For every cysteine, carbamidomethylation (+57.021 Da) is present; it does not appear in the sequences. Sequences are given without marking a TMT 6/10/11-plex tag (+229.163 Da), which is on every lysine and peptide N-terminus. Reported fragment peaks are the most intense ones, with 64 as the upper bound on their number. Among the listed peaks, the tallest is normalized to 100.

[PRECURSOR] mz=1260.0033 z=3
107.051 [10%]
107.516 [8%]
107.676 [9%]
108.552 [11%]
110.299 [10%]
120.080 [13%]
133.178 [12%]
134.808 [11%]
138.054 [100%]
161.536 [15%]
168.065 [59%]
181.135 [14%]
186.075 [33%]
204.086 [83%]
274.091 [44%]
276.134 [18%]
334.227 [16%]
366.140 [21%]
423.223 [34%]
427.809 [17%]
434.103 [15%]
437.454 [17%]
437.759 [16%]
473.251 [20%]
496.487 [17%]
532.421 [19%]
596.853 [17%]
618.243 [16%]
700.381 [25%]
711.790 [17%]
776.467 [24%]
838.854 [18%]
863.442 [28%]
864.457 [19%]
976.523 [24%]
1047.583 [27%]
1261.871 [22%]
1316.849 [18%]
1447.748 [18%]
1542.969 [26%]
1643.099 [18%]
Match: NINEYLAVADDPPLDIQFNPSGYLLLASEK (0.60); other (0.40)
Observed mass: 3776.988 Da
Marked peaks: [(863.442, "b5"), (700.381, "b4"), (976.523, "b6"), (776.467, "y5"), (120.080, "immonium F")]

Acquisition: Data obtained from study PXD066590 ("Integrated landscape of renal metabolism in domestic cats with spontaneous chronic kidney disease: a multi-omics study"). Species sampled: Felis catus. Sample details: material: kidney cortex. The protease here was trypsin. MS used: Orbitrap Fusion Lumos.